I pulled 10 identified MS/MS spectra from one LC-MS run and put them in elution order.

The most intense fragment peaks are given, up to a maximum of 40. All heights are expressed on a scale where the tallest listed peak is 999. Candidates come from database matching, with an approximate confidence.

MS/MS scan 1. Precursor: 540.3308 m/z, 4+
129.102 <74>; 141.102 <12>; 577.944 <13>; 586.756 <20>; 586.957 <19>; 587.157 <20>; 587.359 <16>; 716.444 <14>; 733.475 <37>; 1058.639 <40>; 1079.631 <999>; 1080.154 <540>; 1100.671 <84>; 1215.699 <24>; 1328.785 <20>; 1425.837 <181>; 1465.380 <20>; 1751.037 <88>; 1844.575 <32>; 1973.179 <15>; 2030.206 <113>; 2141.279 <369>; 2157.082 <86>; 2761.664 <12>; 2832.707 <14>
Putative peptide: KGKKYKPLDLRPKKTRAM
Confidence: 0.90
Matched peaks: 1100.671 is y9 | 1215.699 is y10 | 1328.785 is y11 | 1425.837 is y12 | 1973.179 is y16 | 2030.206 is y17 | 733.475 is b6 | 1058.639 is b9 | 716.444 is b6-17

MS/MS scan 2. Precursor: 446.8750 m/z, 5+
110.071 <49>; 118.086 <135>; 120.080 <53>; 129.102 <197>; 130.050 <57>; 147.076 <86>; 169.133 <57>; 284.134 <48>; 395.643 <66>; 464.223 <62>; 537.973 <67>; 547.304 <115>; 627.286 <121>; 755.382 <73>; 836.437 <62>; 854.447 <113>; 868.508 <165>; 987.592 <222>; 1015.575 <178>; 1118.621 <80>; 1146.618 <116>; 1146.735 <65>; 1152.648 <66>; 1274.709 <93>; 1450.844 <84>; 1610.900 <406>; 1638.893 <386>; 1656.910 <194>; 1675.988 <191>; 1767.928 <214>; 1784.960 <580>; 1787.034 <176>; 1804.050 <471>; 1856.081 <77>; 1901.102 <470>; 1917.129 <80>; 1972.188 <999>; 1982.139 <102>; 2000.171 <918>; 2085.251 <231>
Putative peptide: RSGYYKVLGKGKLPKQPVIV
Confidence: 0.99
Matched peaks: 118.086 is y1 | 464.223 is b4 | 627.286 is b5 | 755.382 is b6 | 854.447 is b7 | 1152.648 is b10 | 1450.844 is b13 | 1675.988 is b15 | 1804.050 is b16 | 1901.102 is b17 | 2000.171 is b18 | 284.134 is b3-17 | 836.437 is b7-18 | 1787.034 is b16-17 | 1972.188 is a18

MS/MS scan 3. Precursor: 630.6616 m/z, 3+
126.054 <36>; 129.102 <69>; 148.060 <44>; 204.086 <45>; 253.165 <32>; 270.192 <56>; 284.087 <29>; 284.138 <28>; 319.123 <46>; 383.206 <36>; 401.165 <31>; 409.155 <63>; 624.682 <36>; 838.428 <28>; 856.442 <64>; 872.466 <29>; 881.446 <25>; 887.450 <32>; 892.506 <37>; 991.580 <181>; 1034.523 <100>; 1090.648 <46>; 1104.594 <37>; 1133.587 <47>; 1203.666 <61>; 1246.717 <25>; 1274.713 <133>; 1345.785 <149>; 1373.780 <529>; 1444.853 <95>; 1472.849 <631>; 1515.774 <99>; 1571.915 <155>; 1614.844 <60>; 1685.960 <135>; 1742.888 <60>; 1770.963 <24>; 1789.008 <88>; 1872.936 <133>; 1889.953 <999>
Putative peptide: RGDNWKVFQLRDVQE
Confidence: 0.90
Matched peaks: 148.060 is y1 | 887.450 is y7 | 1034.523 is y8 | 1133.587 is y9 | 856.442 is b7 | 1515.774 is b12 | 1614.844 is b13 | 1742.888 is b14 | 838.428 is b7-18 | 1889.953 is parent
Likely also present: LRPPHKYVPWVVVNGE, 3+, precursor 630.69. Ions: 270.192 is b2 | 319.123 is y3 | 892.506 is b7 | 991.580 is b8 | 1274.713 is b10 | 1373.780 is b11 | 1472.849 is b12 | 1571.915 is b13 | 1685.960 is b14

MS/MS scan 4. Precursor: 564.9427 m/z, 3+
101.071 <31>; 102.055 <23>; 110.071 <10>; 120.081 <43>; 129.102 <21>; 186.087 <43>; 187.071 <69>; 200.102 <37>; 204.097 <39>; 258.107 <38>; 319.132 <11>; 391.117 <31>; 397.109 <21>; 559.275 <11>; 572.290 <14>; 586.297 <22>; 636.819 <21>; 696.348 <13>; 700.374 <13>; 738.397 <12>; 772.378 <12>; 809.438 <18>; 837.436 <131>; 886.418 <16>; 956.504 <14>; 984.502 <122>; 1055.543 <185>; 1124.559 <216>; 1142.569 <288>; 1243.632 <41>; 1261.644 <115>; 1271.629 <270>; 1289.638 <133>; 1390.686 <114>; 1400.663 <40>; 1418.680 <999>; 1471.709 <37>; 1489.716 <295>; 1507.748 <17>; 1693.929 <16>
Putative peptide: RLPEFGHFASFEAQG
Confidence: 0.99
Matched peaks: 204.097 is y2 | 700.374 is b6 | 837.436 is b7 | 984.502 is b8 | 1055.543 is b9 | 1142.569 is b10 | 1289.638 is b11 | 1418.680 is b12 | 1489.716 is b13 | 186.087 is y2-18 | 187.071 is y2-17 | 258.107 is y3-17 | 1124.559 is b10-18 | 1271.629 is b11-18 | 1400.663 is b12-18 | 1471.709 is b13-18 | 809.438 is a7 | 956.504 is a8 | 1261.644 is a11 | 1390.686 is a12 | 200.102 is AQ internal | 101.071 is imm. Q | 102.055 is imm. E | 110.071 is imm. H | 120.081 is imm. F

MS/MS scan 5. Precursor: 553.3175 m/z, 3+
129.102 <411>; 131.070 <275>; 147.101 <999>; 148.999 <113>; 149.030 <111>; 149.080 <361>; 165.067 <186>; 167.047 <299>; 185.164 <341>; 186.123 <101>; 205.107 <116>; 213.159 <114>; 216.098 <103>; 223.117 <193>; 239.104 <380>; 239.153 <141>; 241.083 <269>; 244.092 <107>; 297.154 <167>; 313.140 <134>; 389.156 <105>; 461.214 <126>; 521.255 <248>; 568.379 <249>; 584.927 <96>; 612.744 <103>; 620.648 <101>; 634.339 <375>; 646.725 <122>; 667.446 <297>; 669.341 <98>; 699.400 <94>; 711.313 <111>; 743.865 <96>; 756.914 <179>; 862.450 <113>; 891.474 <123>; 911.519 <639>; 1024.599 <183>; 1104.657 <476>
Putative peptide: KNVLIVEDIIDTGKT
Confidence: 0.90
Matched peaks: 521.255 is y5 | 634.339 is y6 | 862.450 is y8 | 568.379 is b5 | 667.446 is b6 | 911.519 is b8 | 1024.599 is b9 | 699.400 is y13-18^2 | 756.914 is y14-17^2

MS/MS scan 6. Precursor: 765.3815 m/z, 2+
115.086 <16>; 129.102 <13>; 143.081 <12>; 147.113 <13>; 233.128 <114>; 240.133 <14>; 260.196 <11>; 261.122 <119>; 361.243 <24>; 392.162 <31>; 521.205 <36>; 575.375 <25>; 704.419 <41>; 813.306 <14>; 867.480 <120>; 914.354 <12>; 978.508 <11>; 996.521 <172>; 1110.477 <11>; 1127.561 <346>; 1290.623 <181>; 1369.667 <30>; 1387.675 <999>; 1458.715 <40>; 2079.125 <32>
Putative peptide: AAPYMEYETLTLK
Confidence: 0.99
Matched peaks: 147.113 is y1 | 260.196 is y2 | 361.243 is y3 | 575.375 is y5 | 704.419 is y6 | 867.480 is y7 | 996.521 is y8 | 1127.561 is y9 | 1290.623 is y10 | 1387.675 is y11 | 1458.715 is y12 | 143.081 is b2 | 240.133 is b3 | 129.102 is y1-18 | 978.508 is y8-18 | 1369.667 is y11-18 | 115.086 is a2 | 233.128 is PY-28 internal | 261.122 is PY internal | 392.162 is PYM internal | 521.205 is PYME internal | 813.306 is PYMEYE internal

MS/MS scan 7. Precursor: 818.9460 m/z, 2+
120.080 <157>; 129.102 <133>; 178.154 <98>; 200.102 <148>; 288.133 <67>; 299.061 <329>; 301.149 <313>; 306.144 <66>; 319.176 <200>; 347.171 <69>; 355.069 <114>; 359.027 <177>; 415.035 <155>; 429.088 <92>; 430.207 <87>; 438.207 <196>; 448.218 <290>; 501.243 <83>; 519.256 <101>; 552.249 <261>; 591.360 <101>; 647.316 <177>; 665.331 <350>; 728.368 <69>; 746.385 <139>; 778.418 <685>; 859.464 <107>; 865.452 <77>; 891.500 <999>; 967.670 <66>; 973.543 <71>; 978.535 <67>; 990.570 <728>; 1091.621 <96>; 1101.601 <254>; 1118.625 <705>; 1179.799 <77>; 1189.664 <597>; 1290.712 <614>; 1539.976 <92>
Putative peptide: AAGFTAQVIILNHPGQ
Confidence: 0.99
Matched peaks: 301.149 is y3 | 438.207 is y4 | 552.249 is y5 | 665.331 is y6 | 778.418 is y7 | 891.500 is y8 | 990.570 is y9 | 1118.625 is y10 | 1189.664 is y11 | 1290.712 is y12 | 200.102 is b3 | 347.171 is b4 | 448.218 is b5 | 519.256 is b6 | 647.316 is b7 | 746.385 is b8 | 859.464 is b9 | 973.543 is y9-17 | 1101.601 is y10-17 | 430.207 is b5-18 | 501.243 is b6-18 | 728.368 is b8-18 | 319.176 is a4 | 288.133 is GFT-18 internal | 306.144 is GFT internal | 120.080 is imm. F

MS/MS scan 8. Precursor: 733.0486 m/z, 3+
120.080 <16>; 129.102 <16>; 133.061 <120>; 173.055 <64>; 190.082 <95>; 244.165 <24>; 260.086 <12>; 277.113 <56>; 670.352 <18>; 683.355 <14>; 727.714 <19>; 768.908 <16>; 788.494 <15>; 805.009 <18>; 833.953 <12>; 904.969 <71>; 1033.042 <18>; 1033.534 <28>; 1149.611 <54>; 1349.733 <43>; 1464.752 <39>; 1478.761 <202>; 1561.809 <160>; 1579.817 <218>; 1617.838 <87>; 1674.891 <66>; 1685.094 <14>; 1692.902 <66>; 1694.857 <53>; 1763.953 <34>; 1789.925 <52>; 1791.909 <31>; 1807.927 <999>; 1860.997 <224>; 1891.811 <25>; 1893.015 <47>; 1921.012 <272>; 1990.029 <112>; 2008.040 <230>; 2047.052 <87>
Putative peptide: LPEHLRQFQSLETLDLSGN
Confidence: 0.99
Matched peaks: 133.061 is y1 | 190.082 is y2 | 277.113 is y3 | 1149.611 is b9 | 1349.733 is b11 | 1478.761 is b12 | 1579.817 is b13 | 1692.902 is b14 | 1807.927 is b15 | 1921.012 is b16 | 2008.040 is b17 | 1033.042 is b18^2 | 173.055 is y2-17 | 260.086 is y3-17 | 1561.809 is b13-18 | 1674.891 is b14-18 | 1789.925 is b15-18 | 1990.029 is b17-18 | 2047.052 is b18-18 | 1893.015 is a16 | 120.080 is imm. F | 1033.534 is b18^2 13C

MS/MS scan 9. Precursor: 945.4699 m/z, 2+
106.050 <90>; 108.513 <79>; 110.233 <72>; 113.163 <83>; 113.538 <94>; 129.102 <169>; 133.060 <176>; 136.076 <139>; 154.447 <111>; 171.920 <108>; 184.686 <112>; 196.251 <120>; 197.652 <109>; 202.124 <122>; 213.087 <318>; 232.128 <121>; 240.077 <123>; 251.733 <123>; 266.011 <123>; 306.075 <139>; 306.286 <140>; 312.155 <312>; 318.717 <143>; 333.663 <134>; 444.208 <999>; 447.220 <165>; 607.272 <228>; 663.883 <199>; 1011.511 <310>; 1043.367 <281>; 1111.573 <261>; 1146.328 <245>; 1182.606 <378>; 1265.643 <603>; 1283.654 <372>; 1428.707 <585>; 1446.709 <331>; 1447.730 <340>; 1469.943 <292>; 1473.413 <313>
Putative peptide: EYDLIVHQLATYPDVN
Confidence: 0.90
Matched peaks: 133.060 is y1 | 232.128 is y2 | 444.208 is y4 | 607.272 is y5 | 1111.573 is b9 | 1182.606 is b10 | 1283.654 is b11 | 1446.709 is b12 | 1265.643 is b11-18 | 1428.707 is b12-18 | 213.087 is PD internal | 312.155 is PDV internal | 136.076 is imm. Y

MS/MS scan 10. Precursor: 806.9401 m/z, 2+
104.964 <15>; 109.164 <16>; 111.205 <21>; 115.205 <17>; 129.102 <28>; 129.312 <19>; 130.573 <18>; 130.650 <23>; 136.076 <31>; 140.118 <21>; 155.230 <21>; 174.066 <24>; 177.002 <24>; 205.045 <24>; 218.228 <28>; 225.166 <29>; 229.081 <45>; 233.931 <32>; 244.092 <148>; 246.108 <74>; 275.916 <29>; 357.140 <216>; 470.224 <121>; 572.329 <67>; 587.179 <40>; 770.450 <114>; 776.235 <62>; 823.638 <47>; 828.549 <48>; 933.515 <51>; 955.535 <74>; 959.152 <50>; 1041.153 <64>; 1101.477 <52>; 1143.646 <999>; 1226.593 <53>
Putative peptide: [Acetyl]-ADQIPLYPVRSAAAV
Confidence: 0.90
Matched peaks: 770.450 is y8 | 933.515 is y9 | 1143.646 is y11 | 572.329 is y11^2 | 229.081 is b2 | 357.140 is b3 | 470.224 is b4 | 244.092 is DQ internal | 136.076 is imm. Y

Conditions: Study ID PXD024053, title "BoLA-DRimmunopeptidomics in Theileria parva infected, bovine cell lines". This one is from Bos taurus. The peptides were measured without protease digestion.